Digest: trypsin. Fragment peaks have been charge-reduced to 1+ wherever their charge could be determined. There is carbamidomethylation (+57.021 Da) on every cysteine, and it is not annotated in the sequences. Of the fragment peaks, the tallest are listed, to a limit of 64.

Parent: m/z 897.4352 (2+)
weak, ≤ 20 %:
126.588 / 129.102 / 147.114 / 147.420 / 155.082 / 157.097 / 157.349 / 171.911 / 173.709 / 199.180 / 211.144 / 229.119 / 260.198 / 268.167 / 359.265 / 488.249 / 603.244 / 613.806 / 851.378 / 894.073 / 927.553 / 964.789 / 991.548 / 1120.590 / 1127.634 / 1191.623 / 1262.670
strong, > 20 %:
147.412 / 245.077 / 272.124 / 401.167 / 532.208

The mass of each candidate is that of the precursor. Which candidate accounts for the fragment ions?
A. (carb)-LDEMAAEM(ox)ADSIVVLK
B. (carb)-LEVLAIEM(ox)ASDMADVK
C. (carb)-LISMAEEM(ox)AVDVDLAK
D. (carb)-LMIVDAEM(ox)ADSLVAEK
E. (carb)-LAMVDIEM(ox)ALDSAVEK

Selected: A, (carb)-LDEMAAEM(ox)ADSIVVLK. Matches among the b and y ions: 12 for A, 2 for B, 3 for C, 2 for D and 2 for E.

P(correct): 90%
Peak annotations: 147.114 = y1 | 260.198 = y2 | 359.265 = y3 | 991.548 = y9 | 1120.590 = y10 | 1191.623 = y11 | 1262.670 = y12 | 157.097 = b1 | 272.124 = b2 | 401.167 = b3 | 532.208 = b4 | 603.244 = b5 | 927.553 = y9-CH4SO | 1127.634 = y11-CH4SO | 129.102 = a1 | 245.077 = int DE